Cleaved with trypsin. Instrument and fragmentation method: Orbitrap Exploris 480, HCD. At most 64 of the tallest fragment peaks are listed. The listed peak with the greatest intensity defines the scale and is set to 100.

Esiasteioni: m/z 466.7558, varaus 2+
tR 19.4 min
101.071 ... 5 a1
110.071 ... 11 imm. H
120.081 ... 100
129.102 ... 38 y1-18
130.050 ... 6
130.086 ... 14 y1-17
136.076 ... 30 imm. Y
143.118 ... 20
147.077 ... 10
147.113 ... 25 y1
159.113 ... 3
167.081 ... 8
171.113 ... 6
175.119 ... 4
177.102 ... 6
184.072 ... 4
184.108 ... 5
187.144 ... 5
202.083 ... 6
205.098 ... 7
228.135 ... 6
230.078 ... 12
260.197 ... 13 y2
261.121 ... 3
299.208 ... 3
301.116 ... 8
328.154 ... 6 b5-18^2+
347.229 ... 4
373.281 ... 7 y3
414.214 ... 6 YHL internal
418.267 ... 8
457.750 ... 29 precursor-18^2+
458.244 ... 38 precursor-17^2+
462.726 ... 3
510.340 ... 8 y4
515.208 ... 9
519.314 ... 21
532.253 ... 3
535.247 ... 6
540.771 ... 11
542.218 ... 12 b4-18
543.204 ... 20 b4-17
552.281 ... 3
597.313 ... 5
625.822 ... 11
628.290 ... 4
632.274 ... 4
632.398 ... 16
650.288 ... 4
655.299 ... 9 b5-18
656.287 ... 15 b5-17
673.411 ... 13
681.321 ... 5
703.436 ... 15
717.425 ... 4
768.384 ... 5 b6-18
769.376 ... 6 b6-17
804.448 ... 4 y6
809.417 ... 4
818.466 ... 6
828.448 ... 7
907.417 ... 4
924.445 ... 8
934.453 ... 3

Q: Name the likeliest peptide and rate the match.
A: QMYHLLK
ID confidence: 0.99

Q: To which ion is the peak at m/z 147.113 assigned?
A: The ion y1 gives the peak at m/z 147.113; it corresponds to the last residue (K), charge 1+.

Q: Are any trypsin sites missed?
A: None present.

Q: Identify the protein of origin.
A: Dihydroxy-acid dehydratase (ilvD, F0RAY6, Cellulophaga lytica), residues 238 to 244.